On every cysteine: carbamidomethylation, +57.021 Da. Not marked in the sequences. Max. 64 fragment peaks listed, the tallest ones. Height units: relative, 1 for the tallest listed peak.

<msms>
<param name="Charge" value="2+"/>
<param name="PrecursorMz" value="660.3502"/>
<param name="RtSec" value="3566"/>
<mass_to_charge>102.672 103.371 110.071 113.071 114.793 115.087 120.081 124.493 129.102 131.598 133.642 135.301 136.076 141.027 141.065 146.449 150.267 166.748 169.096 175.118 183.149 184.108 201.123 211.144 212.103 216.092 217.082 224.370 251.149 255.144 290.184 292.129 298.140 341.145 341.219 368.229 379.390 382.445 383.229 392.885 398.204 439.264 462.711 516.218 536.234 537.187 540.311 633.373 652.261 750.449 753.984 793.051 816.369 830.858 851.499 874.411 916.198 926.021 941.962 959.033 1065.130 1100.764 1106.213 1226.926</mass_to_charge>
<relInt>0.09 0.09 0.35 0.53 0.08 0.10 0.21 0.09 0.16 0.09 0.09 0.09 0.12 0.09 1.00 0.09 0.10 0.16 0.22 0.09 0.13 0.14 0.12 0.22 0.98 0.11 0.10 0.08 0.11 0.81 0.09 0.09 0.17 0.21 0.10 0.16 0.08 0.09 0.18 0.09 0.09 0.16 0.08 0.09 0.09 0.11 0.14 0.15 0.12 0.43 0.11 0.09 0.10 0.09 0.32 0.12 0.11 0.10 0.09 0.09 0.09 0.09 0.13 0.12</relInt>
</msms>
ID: [+43.0058]-PAEQTPLTALHV
Match confidence: very high, 99%
Calculated monoisotopic mass: 1318.6881 Da; Mass error: -1.7 ppm; Protein's organism: Homo sapiens; Neutral mass: 1318.686 Da
Fragment assignments: [(110.071, "imm H"), (113.071, "a1"), (141.065, "b1"), (183.149, "PL-CO internal"), (184.108, "a2"), (211.144, "PL internal"), (212.103, "b2"), (251.149, "LH internal"), (255.144, "y2"), (341.145, "b3"), (368.229, "y3"), (383.229, "PLTA internal"), (439.264, "y4"), (540.311, "y5"), (633.373, "PLTALH internal"), (750.449, "y7"), (851.499, "y8")]

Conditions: Organism of origin: Homo sapiens. Recorded for this sample: clinical group: histologically normal; time: adult; material: liver; extract: basic reversed-phase peptide fractionation; method: basic reversed-phase fractionation, LTQ Orbitrap Velos; fraction: 10. The fragmentation method was HCD.